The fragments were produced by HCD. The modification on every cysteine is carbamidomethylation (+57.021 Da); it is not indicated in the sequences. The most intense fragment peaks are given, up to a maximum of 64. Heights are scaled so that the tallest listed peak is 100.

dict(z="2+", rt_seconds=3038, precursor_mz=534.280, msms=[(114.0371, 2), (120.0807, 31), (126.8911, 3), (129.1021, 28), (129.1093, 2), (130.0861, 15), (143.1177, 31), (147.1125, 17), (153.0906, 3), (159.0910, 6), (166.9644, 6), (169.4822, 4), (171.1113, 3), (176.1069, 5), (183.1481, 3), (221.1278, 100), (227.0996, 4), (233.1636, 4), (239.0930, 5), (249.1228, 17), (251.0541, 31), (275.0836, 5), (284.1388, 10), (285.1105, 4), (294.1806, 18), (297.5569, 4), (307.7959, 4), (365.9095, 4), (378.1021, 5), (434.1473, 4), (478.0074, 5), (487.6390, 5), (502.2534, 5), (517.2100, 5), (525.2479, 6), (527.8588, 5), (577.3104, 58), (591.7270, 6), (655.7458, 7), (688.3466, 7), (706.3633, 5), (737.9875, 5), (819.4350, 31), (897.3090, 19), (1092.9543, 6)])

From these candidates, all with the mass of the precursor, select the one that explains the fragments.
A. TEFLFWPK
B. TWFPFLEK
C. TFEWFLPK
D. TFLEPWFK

Candidate D: TFLEPWFK.

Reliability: 99%
Peaks accounted for:
| m/z | ion |
|---|---|
| 120.0807 | immonium F |
| 129.1021 | y1-H2O |
| 130.0861 | y1-NH3 |
| 147.1125 | y1 |
| 159.0910 | immonium W |
| 221.1278 | a2 |
| 249.1228 | b2 |
| 284.1388 | int. PW |
| 294.1806 | y2 |
| 577.3104 | y4 |
| 688.3466 | y5-H2O |
| 819.4350 | y6 |